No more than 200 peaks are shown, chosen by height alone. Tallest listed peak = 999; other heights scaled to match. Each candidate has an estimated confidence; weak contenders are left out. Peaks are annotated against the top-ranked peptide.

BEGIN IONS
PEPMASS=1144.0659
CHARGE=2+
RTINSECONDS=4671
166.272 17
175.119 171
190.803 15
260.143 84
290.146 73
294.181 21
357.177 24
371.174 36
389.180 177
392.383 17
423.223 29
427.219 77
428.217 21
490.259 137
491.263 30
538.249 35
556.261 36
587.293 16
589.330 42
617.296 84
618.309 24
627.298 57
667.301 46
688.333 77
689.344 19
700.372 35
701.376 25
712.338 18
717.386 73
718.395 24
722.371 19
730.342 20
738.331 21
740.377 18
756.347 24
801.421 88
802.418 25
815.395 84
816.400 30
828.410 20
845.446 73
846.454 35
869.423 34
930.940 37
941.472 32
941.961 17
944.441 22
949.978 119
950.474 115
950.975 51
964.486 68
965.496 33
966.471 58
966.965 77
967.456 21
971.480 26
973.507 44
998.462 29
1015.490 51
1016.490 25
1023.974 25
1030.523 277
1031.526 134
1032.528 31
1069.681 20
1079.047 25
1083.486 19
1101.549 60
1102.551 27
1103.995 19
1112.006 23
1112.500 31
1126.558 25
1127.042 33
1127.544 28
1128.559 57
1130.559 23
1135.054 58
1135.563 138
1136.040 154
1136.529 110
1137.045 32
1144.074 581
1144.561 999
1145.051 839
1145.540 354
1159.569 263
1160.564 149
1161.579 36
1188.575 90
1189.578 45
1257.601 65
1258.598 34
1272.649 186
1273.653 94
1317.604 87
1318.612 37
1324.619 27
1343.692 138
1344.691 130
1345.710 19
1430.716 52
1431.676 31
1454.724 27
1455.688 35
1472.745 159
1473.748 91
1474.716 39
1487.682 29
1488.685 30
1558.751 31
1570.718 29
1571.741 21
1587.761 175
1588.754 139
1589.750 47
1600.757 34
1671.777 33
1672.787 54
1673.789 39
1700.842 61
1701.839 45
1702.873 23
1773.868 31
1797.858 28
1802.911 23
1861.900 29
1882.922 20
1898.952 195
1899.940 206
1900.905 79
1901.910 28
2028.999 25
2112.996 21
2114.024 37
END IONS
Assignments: [(175.119, "y1"), (290.146, "y2"), (490.259, "y4"), (589.330, "y5"), (717.386, "y6"), (845.446, "y7"), (973.507, "y8"), (1030.523, "y9"), (1159.569, "y10"), (1272.649, "y11"), (1343.692, "y12"), (1472.745, "y13"), (1587.761, "y14"), (1700.842, "y15"), (260.143, "b2"), (389.180, "b3"), (587.293, "b5"), (700.372, "b6"), (815.395, "b7"), (944.441, "b8"), (1015.490, "b9"), (1128.559, "b10"), (1257.601, "b11"), (1570.718, "b14"), (1797.858, "b16"), (949.978, "b17++"), (2112.996, "b19"), (828.410, "y7-NH3"), (1454.724, "y13-H2O"), (1455.688, "y13-NH3"), (941.472, "y17-NH3++"), (371.174, "b3-H2O"), (998.462, "b9-NH3"), (556.261, "b10-NH3++"), (1135.054, "precursor-H2O++"), (1135.563, "precursor-NH3++"), (427.219, "int(PTLD)"), (627.298, "int(PTLDEA)"), (491.263, "y4 iso1"), (701.376, "b6 iso1"), (718.395, "y6 iso1"), (816.400, "b7 iso1"), (846.454, "y7 iso1"), (950.474, "b17++ iso1"), (950.975, "b17++ iso2"), (1016.490, "b9 iso1"), (1031.526, "y9 iso1"), (1032.528, "y9 iso2"), (1160.564, "y10 iso1"), (1258.598, "b11 iso1"), (1273.653, "y11 iso1"), (1344.691, "y12 iso1"), (1473.748, "y13 iso1"), (1588.754, "y14 iso1"), (1589.750, "y14 iso2"), (1701.839, "y15 iso1")]
First choice: MKEPTLDEAIEGQQQVTVDR
Estimated confidence: 99%
Could also be: none in contention
Mods: none; Molecular formula: C95H159N27O36S; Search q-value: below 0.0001; Source protein: DEAD-box ATP-dependent RNA helicase CshA (cshA, A0ABM5M4I0)
Apparently also in the isolation window: AGIDASTNQLESHYLAGGNVDR (2+), giving b4 357.177, b5 428.217, y6 617.296, y7 688.333, y8 801.421, y9 964.486, b10 971.480, y10 1101.549, y11 1188.575, b13 1324.619, b14 1487.682, y14 1558.751, b15 1600.757

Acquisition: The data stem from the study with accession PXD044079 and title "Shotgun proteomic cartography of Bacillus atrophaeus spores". Species sampled: Bacillus atrophaeus ATCC 9372. Conditions of this sample: strain: ATCC 9372; material: spores; extract: SDS-PAGE single band, trypsin digest. The digesting enzyme was trypsin. Instrument | Q Exactive HF.